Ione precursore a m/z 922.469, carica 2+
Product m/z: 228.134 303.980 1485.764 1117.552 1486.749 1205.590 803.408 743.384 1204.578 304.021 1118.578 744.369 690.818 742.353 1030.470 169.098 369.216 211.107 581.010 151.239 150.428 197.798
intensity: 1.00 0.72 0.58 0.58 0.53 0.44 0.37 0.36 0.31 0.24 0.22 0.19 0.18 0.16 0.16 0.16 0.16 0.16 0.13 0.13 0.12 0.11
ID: VQMPALSPTMEEGNIVK
Match confidence: high
Elemental formula: C79H134N20O26S2; Protein: Dihydrolipoamide acetyltransferase component of pyruvate dehydrogenase complex (pdhx, F1R0J8); Taxon: Danio rerio
Peak assignments:
169.098: int(PA)
211.107: b2-NH3
228.134: b2
369.216: int(PALS)
743.384: y14 2+
1117.552: y10
1204.578: y11
1205.590: y11 isotope
1485.764: y14

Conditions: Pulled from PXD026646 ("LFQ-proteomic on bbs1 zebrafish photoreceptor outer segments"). Source species: Danio rerio. Experimental condition: material: photoreceptor outer segments (retina); genotype: bbs1 knockout; time: adult, 5 months; extract: sucrose gradient enriched outer segments. Proteins were subjected to digestion with trypsin. Setup: Q Exactive HF, HCD.